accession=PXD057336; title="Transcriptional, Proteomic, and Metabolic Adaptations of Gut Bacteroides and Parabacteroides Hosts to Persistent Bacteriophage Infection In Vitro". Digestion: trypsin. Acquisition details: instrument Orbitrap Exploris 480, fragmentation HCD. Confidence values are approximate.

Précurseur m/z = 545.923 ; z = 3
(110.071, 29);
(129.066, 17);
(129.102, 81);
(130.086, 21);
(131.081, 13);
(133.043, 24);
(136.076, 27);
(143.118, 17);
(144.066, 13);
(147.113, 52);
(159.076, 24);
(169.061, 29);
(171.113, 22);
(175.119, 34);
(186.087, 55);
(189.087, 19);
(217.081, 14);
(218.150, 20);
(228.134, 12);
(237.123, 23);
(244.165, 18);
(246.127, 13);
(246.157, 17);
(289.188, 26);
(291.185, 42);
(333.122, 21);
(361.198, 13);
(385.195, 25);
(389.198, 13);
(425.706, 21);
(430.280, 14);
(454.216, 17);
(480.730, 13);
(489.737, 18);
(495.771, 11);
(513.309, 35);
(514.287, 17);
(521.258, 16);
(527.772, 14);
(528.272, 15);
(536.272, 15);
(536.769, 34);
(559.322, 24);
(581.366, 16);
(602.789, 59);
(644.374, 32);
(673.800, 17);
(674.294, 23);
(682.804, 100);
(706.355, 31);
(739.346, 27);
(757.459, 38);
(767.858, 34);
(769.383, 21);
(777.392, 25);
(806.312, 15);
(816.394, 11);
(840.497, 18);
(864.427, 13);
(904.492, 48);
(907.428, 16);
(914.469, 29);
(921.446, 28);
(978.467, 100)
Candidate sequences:
#1 TGLC(cam)YETDDHRLR, probability 0.75
#2 TGIC(cam)YETDDHRLR, probability 0.25
Measured neutral mass: 1634.747 Da
Assignments (first sequence): {"110.071": "imm H", "131.081": "a2", "133.043": "imm C(cam)", "136.076": "imm Y", "159.076": "b2", "175.119": "y1", "244.165": "a3", "291.185": "y4²⁺", "521.258": "y8²⁺", "581.366": "y4", "602.789": "y9²⁺", "673.800": "y10-H2O²⁺", "674.294": "y10-NH3²⁺", "682.804": "y10²⁺", "739.346": "y11²⁺", "767.858": "y12²⁺"}
Probably co-isolated: IGGSAM(ox)EAIAR [z=2] - b2 171.113, b3 228.134, y2 246.157, y4 430.280, y5 559.322, y6 706.355, y7 777.392, y8 864.427, y9 921.446, y10 978.467